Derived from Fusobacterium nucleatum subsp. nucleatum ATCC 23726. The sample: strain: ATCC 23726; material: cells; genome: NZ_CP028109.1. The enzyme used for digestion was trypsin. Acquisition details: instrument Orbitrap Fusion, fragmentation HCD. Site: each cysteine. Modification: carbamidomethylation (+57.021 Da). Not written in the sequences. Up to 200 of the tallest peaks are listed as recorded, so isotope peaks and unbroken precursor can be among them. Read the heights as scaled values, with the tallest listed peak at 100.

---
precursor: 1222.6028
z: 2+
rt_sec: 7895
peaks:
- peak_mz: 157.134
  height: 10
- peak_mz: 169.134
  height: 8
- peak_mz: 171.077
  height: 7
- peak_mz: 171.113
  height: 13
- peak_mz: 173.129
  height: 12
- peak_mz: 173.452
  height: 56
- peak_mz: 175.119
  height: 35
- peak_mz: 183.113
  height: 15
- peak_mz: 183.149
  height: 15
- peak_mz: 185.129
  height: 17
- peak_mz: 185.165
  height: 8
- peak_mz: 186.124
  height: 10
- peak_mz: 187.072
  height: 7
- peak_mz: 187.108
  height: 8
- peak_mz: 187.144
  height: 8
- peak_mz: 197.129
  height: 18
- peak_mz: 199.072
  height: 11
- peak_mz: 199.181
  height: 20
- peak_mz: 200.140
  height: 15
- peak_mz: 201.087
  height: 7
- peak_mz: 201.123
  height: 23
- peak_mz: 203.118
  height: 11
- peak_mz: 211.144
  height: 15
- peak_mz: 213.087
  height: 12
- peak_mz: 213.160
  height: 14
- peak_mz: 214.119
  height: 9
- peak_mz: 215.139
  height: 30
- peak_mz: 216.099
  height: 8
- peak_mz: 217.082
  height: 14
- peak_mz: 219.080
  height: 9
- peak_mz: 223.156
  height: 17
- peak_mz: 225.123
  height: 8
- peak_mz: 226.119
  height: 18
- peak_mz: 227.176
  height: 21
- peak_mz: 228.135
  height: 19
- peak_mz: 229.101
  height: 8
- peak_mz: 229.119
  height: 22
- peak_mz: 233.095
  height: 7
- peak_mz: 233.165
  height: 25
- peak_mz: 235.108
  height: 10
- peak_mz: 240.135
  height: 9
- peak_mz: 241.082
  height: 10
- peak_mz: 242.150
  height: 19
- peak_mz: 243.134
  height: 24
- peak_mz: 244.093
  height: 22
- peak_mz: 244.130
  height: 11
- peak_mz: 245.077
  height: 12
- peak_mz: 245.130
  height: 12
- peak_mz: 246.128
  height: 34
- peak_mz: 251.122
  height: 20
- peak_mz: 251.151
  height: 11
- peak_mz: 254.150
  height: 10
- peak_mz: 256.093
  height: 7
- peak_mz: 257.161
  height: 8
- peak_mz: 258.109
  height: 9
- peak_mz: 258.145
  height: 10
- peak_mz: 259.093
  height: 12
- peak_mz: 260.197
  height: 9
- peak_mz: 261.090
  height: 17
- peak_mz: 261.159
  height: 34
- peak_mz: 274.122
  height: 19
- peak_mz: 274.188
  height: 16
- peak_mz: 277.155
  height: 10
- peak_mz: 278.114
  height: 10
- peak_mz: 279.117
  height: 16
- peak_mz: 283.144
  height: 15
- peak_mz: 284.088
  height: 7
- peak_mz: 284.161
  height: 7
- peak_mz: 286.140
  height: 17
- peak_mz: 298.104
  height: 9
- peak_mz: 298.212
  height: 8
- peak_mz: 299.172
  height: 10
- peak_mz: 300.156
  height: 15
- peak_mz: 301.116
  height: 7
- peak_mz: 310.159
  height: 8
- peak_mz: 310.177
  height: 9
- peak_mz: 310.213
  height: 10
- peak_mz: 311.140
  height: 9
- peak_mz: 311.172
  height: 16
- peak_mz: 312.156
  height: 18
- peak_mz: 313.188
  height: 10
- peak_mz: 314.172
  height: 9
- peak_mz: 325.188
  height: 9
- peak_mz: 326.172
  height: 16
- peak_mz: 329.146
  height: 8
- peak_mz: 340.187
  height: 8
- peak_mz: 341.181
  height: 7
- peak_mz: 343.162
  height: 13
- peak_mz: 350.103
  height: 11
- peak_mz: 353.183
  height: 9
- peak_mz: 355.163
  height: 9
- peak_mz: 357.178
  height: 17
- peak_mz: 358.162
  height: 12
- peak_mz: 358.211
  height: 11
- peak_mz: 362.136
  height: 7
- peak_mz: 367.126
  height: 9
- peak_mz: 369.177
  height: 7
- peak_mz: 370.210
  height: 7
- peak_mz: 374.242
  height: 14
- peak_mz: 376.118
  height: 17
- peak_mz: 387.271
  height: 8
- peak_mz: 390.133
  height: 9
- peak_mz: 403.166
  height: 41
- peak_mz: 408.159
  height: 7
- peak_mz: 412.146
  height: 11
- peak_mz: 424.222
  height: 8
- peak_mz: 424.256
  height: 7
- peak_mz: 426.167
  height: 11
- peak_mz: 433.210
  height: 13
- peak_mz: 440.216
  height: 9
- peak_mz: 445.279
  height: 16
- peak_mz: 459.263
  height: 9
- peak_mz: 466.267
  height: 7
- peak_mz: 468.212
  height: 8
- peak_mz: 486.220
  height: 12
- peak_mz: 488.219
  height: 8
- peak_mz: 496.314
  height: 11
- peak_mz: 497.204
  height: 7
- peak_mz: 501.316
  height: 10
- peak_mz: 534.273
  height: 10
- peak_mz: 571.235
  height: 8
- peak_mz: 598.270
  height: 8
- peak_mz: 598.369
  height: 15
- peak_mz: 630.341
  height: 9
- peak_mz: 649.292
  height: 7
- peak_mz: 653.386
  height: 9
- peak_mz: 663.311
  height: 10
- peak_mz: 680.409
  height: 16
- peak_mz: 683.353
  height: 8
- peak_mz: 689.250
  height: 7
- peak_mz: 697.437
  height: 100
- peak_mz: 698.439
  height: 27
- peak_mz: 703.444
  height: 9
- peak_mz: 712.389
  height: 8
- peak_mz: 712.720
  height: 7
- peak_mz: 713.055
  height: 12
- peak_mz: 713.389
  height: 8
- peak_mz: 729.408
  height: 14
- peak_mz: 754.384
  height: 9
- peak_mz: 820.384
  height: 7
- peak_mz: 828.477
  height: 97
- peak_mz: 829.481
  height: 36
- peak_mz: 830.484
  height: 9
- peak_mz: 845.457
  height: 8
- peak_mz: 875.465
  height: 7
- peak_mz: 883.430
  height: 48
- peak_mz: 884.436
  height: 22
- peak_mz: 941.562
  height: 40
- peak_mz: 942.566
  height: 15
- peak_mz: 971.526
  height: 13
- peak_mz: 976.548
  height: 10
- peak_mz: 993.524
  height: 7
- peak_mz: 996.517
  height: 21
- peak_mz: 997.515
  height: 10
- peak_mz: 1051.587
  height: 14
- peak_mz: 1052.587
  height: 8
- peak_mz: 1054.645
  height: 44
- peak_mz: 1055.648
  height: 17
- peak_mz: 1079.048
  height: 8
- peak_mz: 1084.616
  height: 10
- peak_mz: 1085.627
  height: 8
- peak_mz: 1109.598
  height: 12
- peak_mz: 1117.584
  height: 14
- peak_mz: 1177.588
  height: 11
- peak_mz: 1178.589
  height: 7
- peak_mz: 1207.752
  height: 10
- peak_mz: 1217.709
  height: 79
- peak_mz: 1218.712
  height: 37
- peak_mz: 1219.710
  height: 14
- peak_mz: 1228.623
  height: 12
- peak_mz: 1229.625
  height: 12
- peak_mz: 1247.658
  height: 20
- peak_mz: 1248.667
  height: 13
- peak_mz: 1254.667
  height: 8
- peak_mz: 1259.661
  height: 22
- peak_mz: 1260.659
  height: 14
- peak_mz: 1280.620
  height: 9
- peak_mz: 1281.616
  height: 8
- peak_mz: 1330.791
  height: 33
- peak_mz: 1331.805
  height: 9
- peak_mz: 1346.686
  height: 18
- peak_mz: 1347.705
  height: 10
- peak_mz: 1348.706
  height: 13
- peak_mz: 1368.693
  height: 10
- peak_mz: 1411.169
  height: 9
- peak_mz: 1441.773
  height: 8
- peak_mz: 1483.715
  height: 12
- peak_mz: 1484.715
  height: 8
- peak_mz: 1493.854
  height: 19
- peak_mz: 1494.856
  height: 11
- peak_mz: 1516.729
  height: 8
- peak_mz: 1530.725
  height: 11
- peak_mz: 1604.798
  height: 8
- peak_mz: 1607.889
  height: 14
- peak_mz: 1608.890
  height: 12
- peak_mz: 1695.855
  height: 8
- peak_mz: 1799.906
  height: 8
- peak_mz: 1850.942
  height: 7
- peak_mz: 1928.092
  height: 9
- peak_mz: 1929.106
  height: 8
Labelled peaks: 697.437 = y6 | 828.477 = y7 | 1217.709 = y10 | 1054.645 = y9 | 941.562 = y8 | 1218.712 = y10 iso1 | 829.481 = y7 iso1 | 1330.791 = y11 | 698.439 = y6 iso1 | 251.122 = a2 | 1493.854 = y12 | 1055.648 = y9 iso1 | 311.172 = PVN internal | 279.117 = b2 | 274.188 = y2 | 680.409 = y6-NH3 | 942.566 = y8 iso1 | 1607.889 = y13 | 1219.710 = y10 iso2 | 1608.890 = y13 iso1 | 1494.856 = y12 iso1 | 501.316 = y4 | 390.133 = MEE internal | 830.484 = y7 iso2 | 440.216 = YIY internal | 1331.805 = y11 iso1 | 257.161 = y2-NH3 | 387.271 = y3 | 408.159 = b3 | 424.256 = PVNI internal | 301.116 = EGN internal
Sequence: FMEEGNENYIYLIMPVNIRV (99%)
Modified residues: none
Formula: C111H170N26O32S2
Share of listed intensity explained: 27%
Bonds covered: 13 of 19
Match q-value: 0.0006
Species: Fusobacterium nucleatum
Precursor neutral mass: 2443.191 Da
Residues whose order the peaks leave open: F1-M2, E4-E7, P15-V16, R19-V20